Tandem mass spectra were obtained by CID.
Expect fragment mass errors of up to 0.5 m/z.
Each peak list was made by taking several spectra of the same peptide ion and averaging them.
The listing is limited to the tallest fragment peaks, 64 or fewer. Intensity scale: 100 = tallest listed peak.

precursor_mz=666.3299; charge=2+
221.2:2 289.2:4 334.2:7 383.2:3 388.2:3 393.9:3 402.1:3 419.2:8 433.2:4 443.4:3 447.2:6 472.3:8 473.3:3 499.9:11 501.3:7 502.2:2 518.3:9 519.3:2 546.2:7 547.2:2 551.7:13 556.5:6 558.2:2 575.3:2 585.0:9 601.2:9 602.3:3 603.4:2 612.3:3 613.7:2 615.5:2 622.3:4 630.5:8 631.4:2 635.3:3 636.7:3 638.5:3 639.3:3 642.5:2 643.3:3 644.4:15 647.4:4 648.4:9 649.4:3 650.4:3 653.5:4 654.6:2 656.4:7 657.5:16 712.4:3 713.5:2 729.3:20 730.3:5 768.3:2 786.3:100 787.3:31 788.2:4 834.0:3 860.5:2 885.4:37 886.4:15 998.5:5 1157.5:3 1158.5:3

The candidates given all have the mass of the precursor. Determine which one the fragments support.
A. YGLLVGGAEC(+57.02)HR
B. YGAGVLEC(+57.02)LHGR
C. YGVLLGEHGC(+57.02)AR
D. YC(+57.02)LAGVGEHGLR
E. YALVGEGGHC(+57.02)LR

Answer A: YGLLVGGAEC(+57.02)HR. b and y ions matched to peaks: 18 for A, 5 for B, 10 for C, 3 for D and 6 for E.

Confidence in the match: secure, 99%
Explained peaks: b2+ 221.2, b3+ 334.2, a4+ 419.2, b4+ 447.2, y3+ 472.3, y3+ iso1 473.3, y9++ 499.9, a5+ 518.3, a6+ 575.3, y11++ 585.0, y4+ 601.2, y4+ iso1 602.3, b7-H2O+ 642.5, p-H2O++ 657.5, y6+ 729.3, y6+ iso1 730.3, y7-H2O+ 768.3, y7+ 786.3, y7+ iso1 787.3, b9+ 860.5, y8+ 885.4, y8+ iso1 886.4, y9+ 998.5, b11+ 1157.5, b11+ iso1 1158.5